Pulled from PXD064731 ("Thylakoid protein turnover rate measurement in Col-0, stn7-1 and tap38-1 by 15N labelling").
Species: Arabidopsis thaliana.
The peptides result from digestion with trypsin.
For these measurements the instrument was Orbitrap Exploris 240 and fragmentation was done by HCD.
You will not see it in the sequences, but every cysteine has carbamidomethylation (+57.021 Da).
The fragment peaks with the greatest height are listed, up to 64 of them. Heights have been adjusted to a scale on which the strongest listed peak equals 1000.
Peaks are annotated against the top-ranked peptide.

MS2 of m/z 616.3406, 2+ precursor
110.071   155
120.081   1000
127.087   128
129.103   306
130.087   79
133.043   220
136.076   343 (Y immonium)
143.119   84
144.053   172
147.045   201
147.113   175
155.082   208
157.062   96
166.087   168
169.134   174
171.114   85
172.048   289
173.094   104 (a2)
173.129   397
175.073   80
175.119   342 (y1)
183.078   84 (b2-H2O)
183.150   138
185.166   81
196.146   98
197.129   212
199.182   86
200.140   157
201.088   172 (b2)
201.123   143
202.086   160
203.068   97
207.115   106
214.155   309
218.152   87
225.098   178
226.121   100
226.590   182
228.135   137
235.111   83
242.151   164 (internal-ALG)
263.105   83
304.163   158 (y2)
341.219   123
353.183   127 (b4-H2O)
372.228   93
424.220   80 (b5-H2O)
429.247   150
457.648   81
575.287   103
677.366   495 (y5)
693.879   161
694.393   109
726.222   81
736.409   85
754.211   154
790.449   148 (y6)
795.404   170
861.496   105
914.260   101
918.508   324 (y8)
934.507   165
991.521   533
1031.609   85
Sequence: EALGALPLYQ[+0.9840]R, probability 0.99
Monoisotopic mass: 1230.6608 Da
Precursor mass error: +4.7 ppm
Bonds covered: 6 of 10
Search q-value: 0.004